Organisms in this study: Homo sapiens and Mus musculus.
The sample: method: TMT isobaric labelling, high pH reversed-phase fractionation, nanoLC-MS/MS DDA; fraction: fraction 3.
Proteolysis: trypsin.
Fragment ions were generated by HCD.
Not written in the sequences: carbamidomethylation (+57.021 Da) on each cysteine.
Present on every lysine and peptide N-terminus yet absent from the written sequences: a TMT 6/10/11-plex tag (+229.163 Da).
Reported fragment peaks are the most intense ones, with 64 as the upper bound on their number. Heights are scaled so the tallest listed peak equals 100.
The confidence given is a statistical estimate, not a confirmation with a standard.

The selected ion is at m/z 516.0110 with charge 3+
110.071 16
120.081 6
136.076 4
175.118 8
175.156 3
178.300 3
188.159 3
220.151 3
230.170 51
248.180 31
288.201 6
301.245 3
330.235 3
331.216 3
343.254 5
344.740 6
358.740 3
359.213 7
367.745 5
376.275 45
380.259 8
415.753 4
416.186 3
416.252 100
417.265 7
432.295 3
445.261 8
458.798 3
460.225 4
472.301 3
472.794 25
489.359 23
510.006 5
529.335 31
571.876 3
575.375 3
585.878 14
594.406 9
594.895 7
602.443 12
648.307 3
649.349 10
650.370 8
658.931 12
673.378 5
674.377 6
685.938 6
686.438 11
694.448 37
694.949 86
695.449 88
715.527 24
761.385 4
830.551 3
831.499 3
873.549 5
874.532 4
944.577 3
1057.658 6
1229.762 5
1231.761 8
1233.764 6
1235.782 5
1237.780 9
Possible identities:
1. EKDIIIK (confidence 0.50)
2. EKDLLIK (confidence 0.50)
Mass alone cannot separate the I and L versions.
Labelled peaks, assuming the first: 230.170 cleaved tag, 331.216 a1, 358.740 b2^2+, 359.213 b1, 376.275 y1, 416.252 b3^2+, 472.794 b4^2+, 489.359 y2, 510.006 precursor-H2O^3+, 529.335 b5^2+, 585.878 b6^2+, 594.406 y6^2+, 602.443 y3, 715.527 y4, 830.551 y5, 831.499 b3, 944.577 b4, 1057.658 b5